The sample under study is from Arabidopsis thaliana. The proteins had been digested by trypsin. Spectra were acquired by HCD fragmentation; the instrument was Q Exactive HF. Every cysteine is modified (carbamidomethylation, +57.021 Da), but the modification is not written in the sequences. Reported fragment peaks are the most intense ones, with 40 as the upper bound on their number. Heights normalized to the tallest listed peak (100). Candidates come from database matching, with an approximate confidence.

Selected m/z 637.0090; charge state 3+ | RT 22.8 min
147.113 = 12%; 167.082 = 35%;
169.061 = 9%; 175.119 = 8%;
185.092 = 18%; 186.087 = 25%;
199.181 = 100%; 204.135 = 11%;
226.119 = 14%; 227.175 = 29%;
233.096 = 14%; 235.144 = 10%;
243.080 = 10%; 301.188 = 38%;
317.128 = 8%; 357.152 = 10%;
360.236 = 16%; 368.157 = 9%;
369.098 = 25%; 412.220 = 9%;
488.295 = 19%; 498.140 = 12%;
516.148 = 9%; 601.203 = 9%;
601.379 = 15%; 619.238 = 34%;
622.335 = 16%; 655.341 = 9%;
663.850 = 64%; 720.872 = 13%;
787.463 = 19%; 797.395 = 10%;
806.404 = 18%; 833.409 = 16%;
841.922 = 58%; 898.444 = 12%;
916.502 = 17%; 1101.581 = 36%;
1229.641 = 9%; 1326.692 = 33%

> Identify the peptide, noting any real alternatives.
LIAGNNPQGQEWLQGRK (99%)

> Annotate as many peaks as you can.
147.11 y1 | 186.09 QG internal | 199.18 a2 | 226.12 PQ internal | 227.18 b2 | 357.15 AGNN internal | 360.24 y3 | 488.30 y4 | 601.38 y5 | 655.34 y11-NH3²⁺ | 663.85 y11²⁺ | 720.87 y12²⁺ | 787.46 y6 | 797.40 y14-H2O²⁺ | 806.40 y14²⁺ | 833.41 y15-NH3²⁺ | 841.92 y15²⁺ | 916.50 y7 | 1101.58 y9 | 1229.64 y10 | 1326.69 y11

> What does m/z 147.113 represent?
At m/z 147.113: y1, corresponding to the last residue (K), charge 1+.

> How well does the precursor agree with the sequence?
Error +4.5 ppm vs. calculated m/z 637.0061.

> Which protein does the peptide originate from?
12S seed storage protein CRB (CRB, P15456), residues 185 to 201.

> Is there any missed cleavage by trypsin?
Uncut after R16; total 1.